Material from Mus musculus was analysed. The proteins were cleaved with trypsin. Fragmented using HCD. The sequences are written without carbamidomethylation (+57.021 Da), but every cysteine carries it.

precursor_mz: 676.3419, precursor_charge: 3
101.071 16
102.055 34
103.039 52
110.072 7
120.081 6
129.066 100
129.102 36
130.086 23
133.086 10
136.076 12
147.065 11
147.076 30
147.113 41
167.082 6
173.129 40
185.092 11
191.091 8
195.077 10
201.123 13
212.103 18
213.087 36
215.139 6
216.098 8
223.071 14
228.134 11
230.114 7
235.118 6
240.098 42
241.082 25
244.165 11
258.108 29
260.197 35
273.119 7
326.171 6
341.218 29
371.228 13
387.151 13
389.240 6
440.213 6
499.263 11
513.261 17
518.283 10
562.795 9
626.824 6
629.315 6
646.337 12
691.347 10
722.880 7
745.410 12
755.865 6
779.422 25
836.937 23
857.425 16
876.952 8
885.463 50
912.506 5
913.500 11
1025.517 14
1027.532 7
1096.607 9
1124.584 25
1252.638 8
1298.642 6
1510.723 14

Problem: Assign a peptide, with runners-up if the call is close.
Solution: EQPDLNFRNPAVQEEIK, near certain, 99%

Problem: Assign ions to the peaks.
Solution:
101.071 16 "immonium Q"
102.055 34 "a1"
103.039 52 "?"
110.072 7 "?"
120.081 6 "immonium F"
129.066 100 "?"
129.102 36 "y1-H2O"
130.086 23 "y1-NH3"
133.086 10 "?"
136.076 12 "?"
147.065 11 "?"
147.076 30 "?"
147.113 41 "y1"
167.082 6 "?"
173.129 40 "?"
185.092 11 "?"
191.091 8 "?"
195.077 10 "?"
201.123 13 "?"
212.103 18 "?"
213.087 36 "?"
215.139 6 "?"
216.098 8 "?"
223.071 14 "?"
228.134 11 "?"
230.114 7 "a2"
235.118 6 "?"
240.098 42 "b2-H2O"
241.082 25 "b2-NH3"
244.165 11 "?"
258.108 29 "b2"
260.197 35 "y2"
273.119 7 "?"
326.171 6 "internal-PDL"
341.218 29 "?"
371.228 13 "y3-H2O"
387.151 13 "internal-QEE"
389.240 6 "y3"
440.213 6 "internal-PDLN"
499.263 11 "?"
513.261 17 "?"
518.283 10 "y4"
562.795 9 "?"
626.824 6 "?"
629.315 6 "y5-NH3"
646.337 12 "y5"
691.347 10 "b12^2"
722.880 7 "y12^2"
745.410 12 "y6"
755.865 6 "?"
779.422 25 "y13^2"
836.937 23 "y14^2"
857.425 16 "?"
876.952 8 "y15-NH3^2"
885.463 50 "y15^2"
912.506 5 "?"
913.500 11 "y8"
1025.517 14 "?"
1027.532 7 "?"
1096.607 9 "?"
1124.584 25 "?"
1252.638 8 "?"
1298.642 6 "?"
1510.723 14 "?"

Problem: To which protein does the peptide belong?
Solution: Amino acid transporter heavy chain SLC3A1 (Slc3a1, Q91WV7), residues 280 to 296.

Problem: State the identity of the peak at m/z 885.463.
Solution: The m/z 885.463 peak is y15^2, meaning the last 15 residues (PDLNFRNPAVQEEIK), charge 2+.